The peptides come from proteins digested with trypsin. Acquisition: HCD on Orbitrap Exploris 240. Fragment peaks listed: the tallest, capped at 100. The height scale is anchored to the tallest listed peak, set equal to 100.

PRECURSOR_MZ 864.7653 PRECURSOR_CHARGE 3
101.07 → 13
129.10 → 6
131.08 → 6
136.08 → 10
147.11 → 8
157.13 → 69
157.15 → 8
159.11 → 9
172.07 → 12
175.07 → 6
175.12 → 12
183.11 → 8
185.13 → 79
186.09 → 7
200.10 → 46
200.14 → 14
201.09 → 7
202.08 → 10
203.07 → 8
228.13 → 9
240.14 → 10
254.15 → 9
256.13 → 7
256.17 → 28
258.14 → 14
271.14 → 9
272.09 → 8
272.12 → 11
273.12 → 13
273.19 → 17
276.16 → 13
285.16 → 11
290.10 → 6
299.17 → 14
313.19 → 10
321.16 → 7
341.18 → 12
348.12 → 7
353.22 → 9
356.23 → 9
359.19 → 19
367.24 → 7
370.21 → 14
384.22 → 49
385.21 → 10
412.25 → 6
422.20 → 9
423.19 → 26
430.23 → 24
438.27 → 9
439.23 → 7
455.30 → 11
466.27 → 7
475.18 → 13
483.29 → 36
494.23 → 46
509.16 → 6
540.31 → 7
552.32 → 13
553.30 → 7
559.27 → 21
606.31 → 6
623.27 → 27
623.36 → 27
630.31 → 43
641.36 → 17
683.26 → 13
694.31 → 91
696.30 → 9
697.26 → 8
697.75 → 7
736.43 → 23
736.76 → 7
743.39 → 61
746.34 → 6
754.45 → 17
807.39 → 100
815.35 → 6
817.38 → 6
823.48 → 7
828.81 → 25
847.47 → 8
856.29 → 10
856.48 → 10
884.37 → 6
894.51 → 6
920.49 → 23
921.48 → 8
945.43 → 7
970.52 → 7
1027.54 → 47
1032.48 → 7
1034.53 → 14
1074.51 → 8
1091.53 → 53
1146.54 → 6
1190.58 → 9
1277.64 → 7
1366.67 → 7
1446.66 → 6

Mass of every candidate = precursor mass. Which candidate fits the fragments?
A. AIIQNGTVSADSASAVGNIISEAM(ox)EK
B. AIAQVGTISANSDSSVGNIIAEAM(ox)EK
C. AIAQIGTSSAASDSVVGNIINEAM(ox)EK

Answer B: AIAQVGTISANSDSSVGNIIAEAM(ox)EK. Ion matches (b and y): 8 for A, 17 for B and 8 for C.

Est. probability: 99%
Explained peaks:
101.07: immonium Q
129.10: y(1)-18
147.11: y(1)
157.13: a(2)
172.07: int. GN
175.07: int. SS
185.13: b(2)
186.09: int. AN
200.10: int. AQ
200.14: int. QV-28
201.09: int. AE
202.08: int. NS
203.07: int. SD
228.13: int. QV
256.17: b(3)
258.14: y(2)-18
271.14: int. VGN
272.09: int. SDS-18
272.12: int. AEA
273.12: int. SAN
276.16: y(2)
285.16: int. QVG
290.10: int. SDS
299.17: int. AQV
313.19: int. IAQ
348.12: int. EAM(ox)
356.23: a(4)
359.19: y(3)-64
384.22: b(4)
412.25: int. IAQV
423.19: y(3)
430.23: y(4)-64
455.30: a(5)
466.27: b(5)-17
483.29: b(5)
494.23: y(4)
540.31: b(6)
559.27: y(5)-64
623.27: y(5)
623.36: b(7)-18
630.31: y(6)-64
641.36: b(7)
694.31: y(6)
736.43: b(8)-18
743.39: y(7)-64
754.45: b(8)
807.39: y(7)
894.51: b(10)-18
970.52: y(9)-64
1027.54: y(10)-64
1034.53: y(9)
1074.51: y(10)-17
1091.53: y(10)
1277.64: y(12)